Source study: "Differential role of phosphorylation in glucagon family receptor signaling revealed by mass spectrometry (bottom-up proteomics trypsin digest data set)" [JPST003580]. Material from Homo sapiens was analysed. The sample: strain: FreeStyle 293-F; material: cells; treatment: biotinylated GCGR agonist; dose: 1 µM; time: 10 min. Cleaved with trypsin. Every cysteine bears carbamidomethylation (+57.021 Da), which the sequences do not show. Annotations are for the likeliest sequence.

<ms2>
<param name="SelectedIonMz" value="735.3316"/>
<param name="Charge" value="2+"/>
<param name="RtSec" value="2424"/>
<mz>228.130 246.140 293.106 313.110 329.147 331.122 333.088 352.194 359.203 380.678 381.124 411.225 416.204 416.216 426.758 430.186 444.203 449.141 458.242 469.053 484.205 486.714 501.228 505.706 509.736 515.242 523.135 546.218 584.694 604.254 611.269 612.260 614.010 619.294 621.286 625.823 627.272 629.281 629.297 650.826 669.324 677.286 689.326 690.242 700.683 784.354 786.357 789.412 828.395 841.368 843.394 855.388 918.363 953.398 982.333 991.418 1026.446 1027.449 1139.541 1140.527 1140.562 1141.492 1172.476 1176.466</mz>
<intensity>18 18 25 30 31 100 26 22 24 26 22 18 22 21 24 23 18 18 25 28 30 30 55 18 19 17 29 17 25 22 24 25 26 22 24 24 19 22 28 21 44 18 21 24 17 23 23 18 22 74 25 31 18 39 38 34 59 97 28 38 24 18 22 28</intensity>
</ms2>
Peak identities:
  329.147 y2 +YF
  669.324 y5 +KPD
  784.354 y6 +D
  841.368 y7 +G
  1026.446 y9 +GQ
  1139.541 y10 +L
  331.122 b3 +SEN
  444.203 b4 +L
  501.228 b5 +G
  629.297 b6 +Q
  1141.492 b11
  313.110 b3-H2O
  484.205 b5-NH3
  611.269 b6-H2O
  612.260 b6-NH3
Assignment: SENLGQGDKPDYF
Conf.: 99%
Backbone bonds with an ion: 7 of 12; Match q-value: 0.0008; Species: Homo sapiens; Measured neutral mass: 1468.649 Da; Stretches of unproven order: S1-N3, K9-D11, Y12-F13